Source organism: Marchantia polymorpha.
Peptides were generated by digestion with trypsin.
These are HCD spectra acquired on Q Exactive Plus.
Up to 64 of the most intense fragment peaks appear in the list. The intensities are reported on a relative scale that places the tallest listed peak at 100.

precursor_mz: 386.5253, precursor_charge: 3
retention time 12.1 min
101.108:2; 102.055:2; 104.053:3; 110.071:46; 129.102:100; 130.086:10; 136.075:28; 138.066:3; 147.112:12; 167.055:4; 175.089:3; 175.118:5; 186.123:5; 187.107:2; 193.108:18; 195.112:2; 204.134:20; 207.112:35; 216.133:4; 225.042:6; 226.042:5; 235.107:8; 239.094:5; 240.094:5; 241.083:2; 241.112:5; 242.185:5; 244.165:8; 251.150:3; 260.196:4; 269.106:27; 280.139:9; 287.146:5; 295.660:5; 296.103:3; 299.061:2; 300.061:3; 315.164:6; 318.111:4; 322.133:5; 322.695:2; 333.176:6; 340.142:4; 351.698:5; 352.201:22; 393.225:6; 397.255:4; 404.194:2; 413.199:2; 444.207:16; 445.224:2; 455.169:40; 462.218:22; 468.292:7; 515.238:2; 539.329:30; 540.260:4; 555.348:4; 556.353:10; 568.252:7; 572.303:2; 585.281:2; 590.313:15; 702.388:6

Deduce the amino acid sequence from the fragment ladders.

The precursor has m/z 386.5253 and charge 3+, which gives a neutral mass of 1156.554 Da.

From the C-terminus, the y series, with water plus one proton (19.018) as its origin:
y1 147.112: +128.094 = K
y2 204.134: +57.022 = G
y3 333.176: +129.042 = E
y4 462.218: +129.042 = E
y5 590.313: +128.095 = K
From: last y ion; to: whole peptide (MH+); difference: 567.25 = an unread stretch

Series: b; read from: N-terminus; start: a proton (1.007):
b2 269.106: +268.099 = a gap, perhaps H + M
b3 340.142: +71.036 = A
b4 455.169: +115.027 = D
b5 568.252: +113.083 = L/I

From these steps alone: {268.099}ADLKEEGK. L = Leu or Ile.

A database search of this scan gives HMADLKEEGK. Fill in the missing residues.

268.099 = HM (calculated 268.099)
Whole peptide: calculated 1156.555 Da, measured 1156.554.

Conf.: almost certain
Peak labels: {"Imm-K": 101.108, "Imm-E": 102.055, "Imm-M": 104.053, "Imm-H": 110.071, "y1-18": 129.102, "y1-17": 130.086, "y1": 147.112, "y2-18": 186.123, "y2-17": 187.107, "y2": 204.134, "a2": 241.112, "int. LK": 242.185, "b2": 269.106, "y5-17(2+)": 287.146, "y5(2+)": 295.660, "y3-18": 315.164, "int. MAD": 318.111, "b3-18": 322.133, "y3": 333.176, "b3": 340.142, "y6(2+)": 352.201, "b7-18(2+)": 404.194, "b7(2+)": 413.199, "y4-18": 444.207, "b4": 455.169, "y4": 462.218, "a5": 540.260, "b5": 568.252, "y5-18": 572.303, "y5": 590.313}